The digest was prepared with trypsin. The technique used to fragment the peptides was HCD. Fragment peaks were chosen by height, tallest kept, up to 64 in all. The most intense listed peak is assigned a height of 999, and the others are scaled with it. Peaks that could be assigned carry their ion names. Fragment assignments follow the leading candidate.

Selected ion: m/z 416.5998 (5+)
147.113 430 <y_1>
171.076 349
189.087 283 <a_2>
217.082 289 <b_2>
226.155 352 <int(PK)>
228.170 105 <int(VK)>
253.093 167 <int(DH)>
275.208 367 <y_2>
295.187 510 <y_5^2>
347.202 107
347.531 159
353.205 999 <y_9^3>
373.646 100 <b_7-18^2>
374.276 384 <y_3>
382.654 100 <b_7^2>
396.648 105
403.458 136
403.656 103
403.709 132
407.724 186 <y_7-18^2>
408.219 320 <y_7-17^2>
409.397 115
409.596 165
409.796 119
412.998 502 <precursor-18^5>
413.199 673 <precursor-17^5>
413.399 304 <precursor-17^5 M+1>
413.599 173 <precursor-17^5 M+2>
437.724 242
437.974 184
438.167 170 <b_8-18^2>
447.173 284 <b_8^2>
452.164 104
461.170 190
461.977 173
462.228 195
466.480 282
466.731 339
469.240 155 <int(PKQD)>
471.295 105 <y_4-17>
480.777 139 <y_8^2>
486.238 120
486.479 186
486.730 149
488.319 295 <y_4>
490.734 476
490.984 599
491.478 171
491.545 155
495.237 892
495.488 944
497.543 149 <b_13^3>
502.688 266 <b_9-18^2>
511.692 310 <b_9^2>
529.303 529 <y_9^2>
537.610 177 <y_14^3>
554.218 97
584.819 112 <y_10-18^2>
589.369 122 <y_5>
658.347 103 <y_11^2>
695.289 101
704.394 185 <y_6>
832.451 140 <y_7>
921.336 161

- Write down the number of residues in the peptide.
  18 residues in total.

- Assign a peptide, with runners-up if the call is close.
  TDDHHGTEEPKQDTNVKK
Assignment confidence: 99%

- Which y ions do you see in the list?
  y1, y2, y3, y4, y5, y6, y7, y8, y9, y11 and y14.

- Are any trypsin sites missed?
  The peptide has 2, after K11 and K17.

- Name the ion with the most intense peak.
  You are looking at y_9^3 at m/z 353.205, which corresponds to the last 9 residues (PKQDTNVKK), charge 3+.

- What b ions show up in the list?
  b2, b7, b8, b9 and b13.